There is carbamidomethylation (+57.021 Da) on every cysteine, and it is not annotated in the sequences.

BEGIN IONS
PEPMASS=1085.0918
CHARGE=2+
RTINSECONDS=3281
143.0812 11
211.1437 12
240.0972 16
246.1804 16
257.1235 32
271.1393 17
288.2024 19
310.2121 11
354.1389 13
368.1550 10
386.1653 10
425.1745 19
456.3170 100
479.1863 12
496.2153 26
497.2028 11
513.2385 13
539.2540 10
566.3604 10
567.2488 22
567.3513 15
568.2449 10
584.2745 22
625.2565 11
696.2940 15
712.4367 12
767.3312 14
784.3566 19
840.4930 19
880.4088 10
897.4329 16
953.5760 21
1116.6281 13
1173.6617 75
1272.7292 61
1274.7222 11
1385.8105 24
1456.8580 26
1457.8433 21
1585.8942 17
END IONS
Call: AAQQNAEAIVGYLQQQPLVK [very strong]
Modified residues: none
Elemental formula: C96H157N27O30
Calculated mass: 2168.1590 Da
Matched intensity: 77%
Bonds covered: 13 of 19
Stretches of unproven order: Q4-N5, G11-Y12, P17-L18, V19-K20
Fragment annotation: 456.3170 = y4 | 1173.6617 = y10 | 1272.7292 = y11 | 257.1235 = internal QQ | 496.2153 = b5-NH3 | 1456.8580 = y13 | 1385.8105 = y12 | 567.2488 = b6-NH3 | 584.2745 = b6 | 953.5760 = y8 | 784.3566 = b8 | 840.4930 = y7 | 1585.8942 = y14 | 271.1393 = b3 | 897.4329 = b9 | 246.1804 = y2 | 696.2940 = b7-NH3 | 567.3513 = y5-NH3 | 767.3312 = b8-NH3 | 513.2385 = b5 | 712.4367 = y6 | 211.1437 = internal PL | 143.0812 = b2 | 310.2121 = internal PLV | 386.1653 = internal NAEA | 880.4088 = b9-NH3

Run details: The proteins underwent trypsin digestion. Run on Q Exactive, fragmented with HCD.